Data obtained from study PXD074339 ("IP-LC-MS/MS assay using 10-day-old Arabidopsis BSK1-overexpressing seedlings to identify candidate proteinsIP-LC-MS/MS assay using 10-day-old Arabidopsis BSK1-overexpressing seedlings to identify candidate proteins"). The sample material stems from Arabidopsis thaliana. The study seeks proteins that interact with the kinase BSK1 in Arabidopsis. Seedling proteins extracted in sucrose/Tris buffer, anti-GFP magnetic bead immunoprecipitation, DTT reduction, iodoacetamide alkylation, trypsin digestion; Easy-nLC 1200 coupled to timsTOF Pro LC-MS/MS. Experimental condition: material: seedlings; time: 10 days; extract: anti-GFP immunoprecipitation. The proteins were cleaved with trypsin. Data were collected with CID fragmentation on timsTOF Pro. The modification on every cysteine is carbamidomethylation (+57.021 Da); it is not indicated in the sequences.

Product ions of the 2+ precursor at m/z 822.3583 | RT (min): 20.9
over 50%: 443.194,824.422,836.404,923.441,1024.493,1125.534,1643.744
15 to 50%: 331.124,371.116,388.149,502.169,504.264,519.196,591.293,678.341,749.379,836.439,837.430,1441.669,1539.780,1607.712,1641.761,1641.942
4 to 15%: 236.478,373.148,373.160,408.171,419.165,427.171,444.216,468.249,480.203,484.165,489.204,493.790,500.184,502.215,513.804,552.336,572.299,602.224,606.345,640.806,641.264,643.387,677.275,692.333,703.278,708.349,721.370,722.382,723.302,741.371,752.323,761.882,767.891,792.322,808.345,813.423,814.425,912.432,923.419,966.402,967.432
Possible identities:
1. SDQGMTTSSASSMTPR [confident]
Formula: C62H106N20O28S2 | Error: +5.7 ppm | Intensity explained: 36% | Bond coverage: 11 of 15 | Observed mass: 1642.702 Da
Annotation:
y4	504.264
y5	591.293
y6	678.341
y7	749.379
y8	836.404
y9	923.419
y10	1024.493
y11	1125.534
y14	1441.669
b3	331.124
b4	388.149
b5	519.196
b10	966.402
b4-NH3	371.116
b5-NH3	502.169
b6-H2O	602.224
b7-H2O	703.278